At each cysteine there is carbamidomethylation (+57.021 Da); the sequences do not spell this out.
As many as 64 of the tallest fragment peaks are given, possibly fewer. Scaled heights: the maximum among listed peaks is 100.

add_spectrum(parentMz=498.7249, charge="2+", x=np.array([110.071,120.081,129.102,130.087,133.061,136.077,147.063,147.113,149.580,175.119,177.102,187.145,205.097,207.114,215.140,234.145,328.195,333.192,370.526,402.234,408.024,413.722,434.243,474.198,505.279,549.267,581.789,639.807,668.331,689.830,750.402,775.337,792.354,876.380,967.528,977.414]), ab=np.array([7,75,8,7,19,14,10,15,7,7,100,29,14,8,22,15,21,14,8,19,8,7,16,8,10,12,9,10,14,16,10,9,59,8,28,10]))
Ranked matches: {"GFNEDTWK": "99%"}
Mods: none
Monoisotopic mass: 995.4349 Da
Matched intensity: 50%
Bond coverage: 5 of 7
From protein: Pre-mRNA 3'-end-processing factor FIP1 (FIP1L1, Q6UN15)
Location: 179-186
Organism: Homo sapiens
Precursor neutral mass: 995.435 Da
Specificity: one end was not made by the enzyme
Residues whose order the peaks leave open: G1-F2, N3-E4
Explained peaks: F immonium = 120.081, y1-H2O = 129.102, y1-NH3 = 130.087, y1 = 147.113, a2 = 177.102, b2 = 205.097, y2 = 333.192, y3 = 434.243, y4 = 549.267, y6-NH3 = 775.337, y6 = 792.354

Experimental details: The sample was obtained from Homo sapiens. Recorded for this sample: strain: HEK293T; material: cell lysate immunoprecipitate; genotype: overexpression of tagged ZMYND8, ubiquitin and SPOP. Proteins were cut into peptides with trypsin. Tandem mass spectra were obtained on LTQ Orbitrap Elite. The peak lists were processed by MaxQuant, which moves fragments of known charge to their 1+ m/z.